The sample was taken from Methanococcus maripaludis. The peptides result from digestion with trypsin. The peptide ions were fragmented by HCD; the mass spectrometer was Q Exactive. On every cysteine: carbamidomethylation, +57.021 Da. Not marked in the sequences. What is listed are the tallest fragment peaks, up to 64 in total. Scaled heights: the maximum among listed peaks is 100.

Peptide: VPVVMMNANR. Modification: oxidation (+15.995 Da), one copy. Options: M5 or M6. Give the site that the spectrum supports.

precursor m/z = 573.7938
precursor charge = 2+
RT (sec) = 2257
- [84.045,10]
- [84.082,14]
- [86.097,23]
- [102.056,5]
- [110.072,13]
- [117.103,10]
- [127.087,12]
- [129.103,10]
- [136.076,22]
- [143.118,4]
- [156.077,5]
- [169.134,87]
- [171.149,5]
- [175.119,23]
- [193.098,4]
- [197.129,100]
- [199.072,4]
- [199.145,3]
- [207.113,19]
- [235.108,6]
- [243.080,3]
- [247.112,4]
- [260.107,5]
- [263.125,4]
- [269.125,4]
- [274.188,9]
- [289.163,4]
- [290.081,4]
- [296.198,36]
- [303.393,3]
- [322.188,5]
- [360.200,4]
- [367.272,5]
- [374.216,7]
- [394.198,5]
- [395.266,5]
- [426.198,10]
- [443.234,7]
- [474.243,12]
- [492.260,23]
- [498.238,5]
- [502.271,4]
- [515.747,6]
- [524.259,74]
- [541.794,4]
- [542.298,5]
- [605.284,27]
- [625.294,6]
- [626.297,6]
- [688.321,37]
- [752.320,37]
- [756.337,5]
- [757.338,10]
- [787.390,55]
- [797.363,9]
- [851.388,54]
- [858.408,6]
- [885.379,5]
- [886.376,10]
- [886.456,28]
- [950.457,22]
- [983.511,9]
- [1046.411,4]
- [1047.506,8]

Localization to M5 is in line with b(5) at 542.298 and y(5) at 605.284; localization to M6 is not. M5 carries the modification: VPVVM[Oxidation]MNANR.

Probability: 99%
Fragment matches: 175.119 [y(1)]; 289.163 [y(2)]; 360.200 [y(3)]; 474.243 [y(4)]; 605.284 [y(5)]; 752.320 [y(6)]; 851.388 [y(7)]; 426.198 [y(7)^2+]; 950.457 [y(8)]; 1047.506 [y(9)]; 524.259 [y(9)^2+]; 197.129 [b(2)]; 296.198 [b(3)]; 395.266 [b(4)]; 542.298 [b(5)]; 787.390 [b(7)]; 688.321 [y(6)-CH4SO]; 394.198 [y(7)-CH4SO^2+]; 886.456 [y(8)-CH4SO]; 983.511 [y(9)-CH4SO]; 492.260 [y(9)-CH4SO^2+]; 515.747 [y(9)-NH3^2+]; 169.134 [a(2)]; 367.272 [a(4)]; 541.794 [parent-CH4SO^2+]; 171.149 [internal-VV-CO]; 199.145 [internal-VV]; 247.112 [internal-VM[Oxidation]]; 443.234 [internal-PVVM[Oxidation]]